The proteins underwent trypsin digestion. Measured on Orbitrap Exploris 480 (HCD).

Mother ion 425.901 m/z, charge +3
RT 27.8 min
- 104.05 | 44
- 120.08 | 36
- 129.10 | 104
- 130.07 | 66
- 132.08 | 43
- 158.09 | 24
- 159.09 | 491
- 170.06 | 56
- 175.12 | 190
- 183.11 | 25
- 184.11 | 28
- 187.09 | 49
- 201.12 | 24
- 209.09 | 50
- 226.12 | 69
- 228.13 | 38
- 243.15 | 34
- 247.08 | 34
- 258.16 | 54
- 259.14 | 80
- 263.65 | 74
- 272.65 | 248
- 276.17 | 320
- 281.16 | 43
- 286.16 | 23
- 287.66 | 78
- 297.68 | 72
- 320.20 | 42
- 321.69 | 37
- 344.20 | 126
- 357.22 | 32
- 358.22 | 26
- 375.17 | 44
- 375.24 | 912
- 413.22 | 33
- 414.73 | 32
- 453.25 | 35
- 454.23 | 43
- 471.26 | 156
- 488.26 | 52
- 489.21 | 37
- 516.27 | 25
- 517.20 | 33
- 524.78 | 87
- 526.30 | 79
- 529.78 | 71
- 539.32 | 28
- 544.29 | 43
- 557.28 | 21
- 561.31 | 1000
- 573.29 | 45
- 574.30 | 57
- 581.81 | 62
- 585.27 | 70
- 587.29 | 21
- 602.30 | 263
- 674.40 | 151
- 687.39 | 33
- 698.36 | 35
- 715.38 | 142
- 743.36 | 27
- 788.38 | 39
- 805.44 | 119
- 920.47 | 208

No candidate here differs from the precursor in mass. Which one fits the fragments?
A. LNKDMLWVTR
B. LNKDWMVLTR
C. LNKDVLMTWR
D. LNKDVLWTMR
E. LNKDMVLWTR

The answer is LNKDMLWVTR, option A. Number of matched b and y ions: 14 for A, 9 for B, 7 for C, 7 for D and 10 for E.

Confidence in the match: 0.99
Ions assigned: 175.12 = y1+; 276.17 = y2+; 375.24 = y3+; 561.31 = y4+; 281.16 = y4++; 674.40 = y5+; 805.44 = y6+; 920.47 = y7+; 524.78 = y8++; 581.81 = y9++; 228.13 = b2+; 471.26 = b4+; 602.30 = b5+; 715.38 = b6+; 158.09 = y1-NH3+; 259.14 = y2-NH3+; 357.22 = y3-H2O+; 544.29 = y4-NH3+; 272.65 = y4-NH3++; 516.27 = y8-NH3++; 573.29 = y9-NH3++; 453.25 = b4-H2O+; 454.23 = b4-NH3+; 585.27 = b5-NH3+; 698.36 = b6-NH3+; 574.30 = a5+; 687.39 = a6+; 183.11 = internal VT-H2O; 201.12 = internal VT; 243.15 = internal NK; 247.08 = internal DM; 258.16 = internal WV-CO; 286.16 = internal WV; 488.26 = internal KDML; 489.21 = internal NKDM; 104.05 = immonium M; 159.09 = immonium W